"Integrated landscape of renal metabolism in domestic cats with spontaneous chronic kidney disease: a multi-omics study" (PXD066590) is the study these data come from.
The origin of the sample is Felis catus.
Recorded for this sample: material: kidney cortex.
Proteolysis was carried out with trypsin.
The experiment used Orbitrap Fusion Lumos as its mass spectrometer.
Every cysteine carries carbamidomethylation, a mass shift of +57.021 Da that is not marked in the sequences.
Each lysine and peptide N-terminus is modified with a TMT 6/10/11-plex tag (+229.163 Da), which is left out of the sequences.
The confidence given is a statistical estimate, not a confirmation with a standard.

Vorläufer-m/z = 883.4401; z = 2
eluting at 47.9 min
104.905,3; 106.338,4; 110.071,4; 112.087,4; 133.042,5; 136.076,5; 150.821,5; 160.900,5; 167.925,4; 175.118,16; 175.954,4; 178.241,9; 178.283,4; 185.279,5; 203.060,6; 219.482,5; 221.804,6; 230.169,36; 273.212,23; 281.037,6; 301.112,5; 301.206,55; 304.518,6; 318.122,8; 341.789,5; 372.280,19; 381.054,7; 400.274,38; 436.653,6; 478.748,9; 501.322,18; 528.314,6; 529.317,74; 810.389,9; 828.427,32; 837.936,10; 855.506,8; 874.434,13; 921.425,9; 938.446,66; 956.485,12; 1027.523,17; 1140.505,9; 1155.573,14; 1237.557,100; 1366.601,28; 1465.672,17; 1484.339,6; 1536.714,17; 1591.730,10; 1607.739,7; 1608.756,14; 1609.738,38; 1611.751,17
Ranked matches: {"AVEPSDQAQYLCR": "99%"}
Mods: only the fixed ones
Formula: C72[13C]4H121N20[15N]O25S
Matched intensity: 72%
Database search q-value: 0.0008
Organism: Felis catus
Measured neutral mass: 1764.866 Da
Termini: one end was not made by the enzyme
Order taken from the database: S5-D6, Y10-C12
What each peak is: immonium R-NH3 = 112.087, immonium C(cam) = 133.042, immonium Y = 136.076, y1 = 175.118, tag ion = 230.169, a1 = 273.212, b1 = 301.206, y2-NH3 = 318.122, a2 = 372.280, b2 = 400.274, a3 = 501.322, b3 = 529.317, y6 = 810.389, b6 = 828.427, precursor-H2O^2 = 874.434, y7-NH3 = 921.425, y7 = 938.446, b7 = 956.485, b8 = 1027.523, y9 = 1140.505, b9 = 1155.573, y10 = 1237.557, y11 = 1366.601, y12 = 1465.672